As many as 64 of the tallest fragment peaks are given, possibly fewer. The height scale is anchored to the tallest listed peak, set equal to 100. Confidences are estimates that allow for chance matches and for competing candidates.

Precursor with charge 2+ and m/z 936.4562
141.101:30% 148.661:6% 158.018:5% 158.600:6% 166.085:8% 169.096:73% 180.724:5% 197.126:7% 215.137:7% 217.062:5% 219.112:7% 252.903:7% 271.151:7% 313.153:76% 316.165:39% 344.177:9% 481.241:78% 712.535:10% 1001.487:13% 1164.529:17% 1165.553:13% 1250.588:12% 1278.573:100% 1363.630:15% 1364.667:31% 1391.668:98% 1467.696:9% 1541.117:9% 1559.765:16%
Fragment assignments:
1278.573: b10
1391.668: b11
481.241: y4
313.153: y2
169.096: PA internal
316.165: PAF internal
141.101: PA-CO internal
1164.529: b9
1559.765: b13
1001.487: b8
1250.588: a10
344.177: b3
166.085: y1
219.112: AF internal
215.137: b2
197.126: b2-H2O
Putative peptide: LTELMFEHYNIPAFF (confident)
Modified residues: none; Elemental formula: C91H126N18O23S; Share of listed intensity explained: 82%; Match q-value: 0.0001; Species: Homo sapiens; Residues whose order the peaks leave open: L1-T2, L4-H8, P12-A13

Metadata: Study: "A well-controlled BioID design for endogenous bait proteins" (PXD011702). The sample comes from Homo sapiens. Recorded for this sample: strain: HCT116; material: cells; treatment: doxorubicin and biotin; dose: doxorubicin 1 µM; biotin 50 µM; time: 24 h; medium: McCoy's 5A with dialyzed FBS; extract: streptavidin enrichment of biotinylated proteins. Cleavage enzyme: trypsin. Instrument = Q Exactive. Charge deconvolution was applied to those fragments whose charge was readable.